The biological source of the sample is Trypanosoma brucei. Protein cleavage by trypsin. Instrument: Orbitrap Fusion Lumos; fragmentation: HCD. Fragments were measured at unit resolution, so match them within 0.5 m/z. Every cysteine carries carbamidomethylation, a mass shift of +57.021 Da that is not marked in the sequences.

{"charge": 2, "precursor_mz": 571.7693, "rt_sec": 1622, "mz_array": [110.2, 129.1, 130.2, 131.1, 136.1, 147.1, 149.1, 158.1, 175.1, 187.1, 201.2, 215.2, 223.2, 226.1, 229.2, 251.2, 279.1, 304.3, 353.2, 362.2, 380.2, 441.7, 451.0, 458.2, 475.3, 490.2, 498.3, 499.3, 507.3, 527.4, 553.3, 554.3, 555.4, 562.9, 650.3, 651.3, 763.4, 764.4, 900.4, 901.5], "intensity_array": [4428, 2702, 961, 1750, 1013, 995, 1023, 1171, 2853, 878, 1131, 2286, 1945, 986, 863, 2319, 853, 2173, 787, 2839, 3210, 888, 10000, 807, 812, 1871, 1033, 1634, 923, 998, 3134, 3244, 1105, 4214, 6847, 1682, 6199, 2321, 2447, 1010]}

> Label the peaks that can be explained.
175.1 → y1 +R
304.3 → y2 +E
490.2 → y4 +GE
650.3 → y5 +C
763.4 → y6 +L
900.4 → y7 +H
451.0 → y7²⁺
507.3 → y8²⁺ +I
380.2 → b3 +EIH
158.1 → y1-NH3
362.2 → b3-H2O
475.3 → b4-H2O
215.2 → a2
562.9 → precursor-H2O²⁺
110.2 → immonium H
651.3 → y5 13C
764.4 → y6 13C
901.5 → y7 13C

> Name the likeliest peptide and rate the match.
EIHLCGEER, confident, 99%

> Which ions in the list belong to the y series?
y1, y2, y4, y5, y6, y7 and y8.

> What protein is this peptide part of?
RNA helicase (Tb04.29M18.630, Q583J4), residues 238 to 246.